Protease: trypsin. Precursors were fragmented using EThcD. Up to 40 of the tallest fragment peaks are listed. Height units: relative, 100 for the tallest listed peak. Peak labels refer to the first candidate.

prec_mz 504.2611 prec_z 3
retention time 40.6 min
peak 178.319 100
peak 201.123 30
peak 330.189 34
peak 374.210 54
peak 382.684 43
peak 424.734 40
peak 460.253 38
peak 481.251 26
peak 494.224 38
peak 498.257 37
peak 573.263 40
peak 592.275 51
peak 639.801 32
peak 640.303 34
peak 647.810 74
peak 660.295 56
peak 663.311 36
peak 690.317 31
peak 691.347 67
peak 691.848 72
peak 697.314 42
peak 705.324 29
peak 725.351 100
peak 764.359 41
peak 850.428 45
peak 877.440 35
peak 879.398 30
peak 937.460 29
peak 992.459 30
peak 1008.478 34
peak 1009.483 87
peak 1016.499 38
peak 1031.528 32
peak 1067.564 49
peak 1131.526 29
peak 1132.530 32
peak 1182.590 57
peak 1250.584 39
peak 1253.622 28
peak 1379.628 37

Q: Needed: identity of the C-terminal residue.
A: K, lysine.

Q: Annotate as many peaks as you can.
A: 592.28 is y6; 663.31 is y7 +A; 764.36 is y8 +T; 382.68 is y8++; 877.44 is y9 +I; 330.19 is z4; 1031.53 is z11; 374.21 is b7++; 424.73 is b8++ +T; 460.25 is b9++ +A; 481.25 is c4; 1067.56 is c10; 1182.59 is c11 +D; 1253.62 is c12 +A; 691.35 is c14++ +AG; 498.26 is parent-H2O+++; 691.85 is c14++ M+1

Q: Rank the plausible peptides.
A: TPHQAVITAMDAAGK
Confidence: 99%

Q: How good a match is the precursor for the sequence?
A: The deviation from the calculated m/z of 504.2609 is +0.3 ppm.

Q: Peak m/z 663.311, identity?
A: The ion observed at m/z 663.311 is y7. It represents the last 7 residues (AMDAAGK), charge 1+.

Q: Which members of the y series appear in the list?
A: y6, y7, y8 and y9.